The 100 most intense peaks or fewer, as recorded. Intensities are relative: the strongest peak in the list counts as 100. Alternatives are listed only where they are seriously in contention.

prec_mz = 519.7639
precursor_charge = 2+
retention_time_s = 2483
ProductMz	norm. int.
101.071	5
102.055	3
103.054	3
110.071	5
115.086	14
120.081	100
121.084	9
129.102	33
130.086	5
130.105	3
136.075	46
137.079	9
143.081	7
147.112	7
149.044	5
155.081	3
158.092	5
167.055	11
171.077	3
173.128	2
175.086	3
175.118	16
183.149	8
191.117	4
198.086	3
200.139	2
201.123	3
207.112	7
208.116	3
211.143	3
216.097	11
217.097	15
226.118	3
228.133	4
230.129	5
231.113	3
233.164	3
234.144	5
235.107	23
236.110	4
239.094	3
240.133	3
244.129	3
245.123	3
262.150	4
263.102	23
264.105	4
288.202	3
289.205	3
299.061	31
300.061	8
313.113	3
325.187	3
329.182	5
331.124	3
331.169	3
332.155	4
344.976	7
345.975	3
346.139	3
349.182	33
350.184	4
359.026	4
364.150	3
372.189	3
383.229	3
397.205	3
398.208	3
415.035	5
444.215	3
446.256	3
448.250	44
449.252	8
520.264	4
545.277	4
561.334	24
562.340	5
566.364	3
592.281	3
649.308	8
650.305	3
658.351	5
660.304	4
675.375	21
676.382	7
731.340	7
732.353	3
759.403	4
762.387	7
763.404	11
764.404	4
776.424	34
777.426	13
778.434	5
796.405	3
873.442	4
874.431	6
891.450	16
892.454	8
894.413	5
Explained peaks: imm F = 120.081 | y4+ = 448.250 | y7+ = 776.424 | y3+ = 349.182 | y5+ = 561.334 | a2+ = 235.107 | b2+ = 263.102 | y6+ = 675.375 | y1+ = 175.118 | y8+ = 891.450 | y7+ iso1 = 777.426 | int(TN) = 216.097 | imm F iso1 = 121.084 | y4+ iso1 = 449.252 | y8+ iso1 = 892.454 | y6+ iso1 = 676.382 | y8-NH3+ = 874.431 | y5+ iso1 = 562.340 | y6-H2O++ = 329.182 | y6-NH3+ = 658.351 | y7+ iso2 = 778.434 | y1-NH3+ = 158.092 | y8-H2O+ = 873.442 | y3+ iso1 = 350.184 | a2+ iso1 = 236.110 | y7-NH3+ = 759.403 | y3-NH3+ = 332.155 | y2+ = 262.150 | int(NL) = 228.133 | b2+ iso1 = 264.105 | b3+ = 364.150 | int(DTN) = 331.124 | int(TN-H2O) = 198.086 | int(DTN-H2O) = 313.113 | y2-NH3+ = 245.123 | y3-H2O+ = 331.169 | b3-H2O+ = 346.139 | int(NL-CO) = 200.139
Peptide candidates: {"FDTNLVSSR": 0.99}
Mods: none; Calculated mass: 1037.5142 Da; Bond coverage: 8 of 8; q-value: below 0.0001; Neutral mass: 1037.513 Da; Order not shown by the fragments: none

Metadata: Sample species: Drosophila melanogaster. Digestion: trypsin. Instrument used: Q Exactive. Fragmentation used: HCD.